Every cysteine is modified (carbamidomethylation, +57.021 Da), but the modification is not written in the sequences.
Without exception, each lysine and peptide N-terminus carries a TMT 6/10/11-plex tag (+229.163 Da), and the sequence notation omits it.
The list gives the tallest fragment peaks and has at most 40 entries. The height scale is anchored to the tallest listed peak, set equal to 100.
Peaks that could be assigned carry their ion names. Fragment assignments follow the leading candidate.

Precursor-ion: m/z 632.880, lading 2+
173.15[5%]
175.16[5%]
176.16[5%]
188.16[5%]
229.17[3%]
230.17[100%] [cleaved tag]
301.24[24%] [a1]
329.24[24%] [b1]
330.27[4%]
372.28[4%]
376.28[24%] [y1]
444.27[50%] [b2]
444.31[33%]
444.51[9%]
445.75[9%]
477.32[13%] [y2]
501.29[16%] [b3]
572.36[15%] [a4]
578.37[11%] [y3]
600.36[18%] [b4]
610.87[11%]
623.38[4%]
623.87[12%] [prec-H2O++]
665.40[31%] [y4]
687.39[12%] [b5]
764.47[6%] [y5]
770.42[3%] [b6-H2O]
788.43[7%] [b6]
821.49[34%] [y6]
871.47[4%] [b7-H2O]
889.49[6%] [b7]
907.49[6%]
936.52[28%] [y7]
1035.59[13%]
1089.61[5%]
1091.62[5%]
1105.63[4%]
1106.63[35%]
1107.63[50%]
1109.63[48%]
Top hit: VDGVSTTK, probability 99%
Formula: C49[13C]8H99N11[15N]2O18; Matched intensity: 63%; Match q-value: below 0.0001; From protein: Eukaryotic translation initiation factor 4B (Eif4b, Q5RKG9); Position in protein: 530-537; Organism: Rattus norvegicus

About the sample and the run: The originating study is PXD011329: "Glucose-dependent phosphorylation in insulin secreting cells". The sample is from Rattus norvegicus. Sample conditions: strain: INS-1E; material: cell lysate; medium: Krebs-Ringer bicarbonate HEPES buffer; multiplexed conditions: high glucose 16.7 mM and low glucose 2.5 mM at 5, 30 and 60 min. Enzymatic digestion was performed using trypsin. These spectra were measured on LTQ Orbitrap Elite.